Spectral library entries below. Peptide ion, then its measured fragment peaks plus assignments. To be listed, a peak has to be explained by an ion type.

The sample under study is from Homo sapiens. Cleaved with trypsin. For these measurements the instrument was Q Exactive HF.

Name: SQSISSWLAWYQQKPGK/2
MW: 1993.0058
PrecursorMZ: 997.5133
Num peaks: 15
147.112 78 y1
198.087 138 b2-18
204.134 113 y2
216.099 104 b2
285.117 67 b3-18
301.187 999 y3
398.205 69 b4-18
429.282 177 y4
557.337 62 y5
668.382 82 y6-17
685.399 164 y6
848.460 229 y7
1034.532 351 y8
1105.576 301 y9
1218.655 138 y10
Posterior probability: 0.98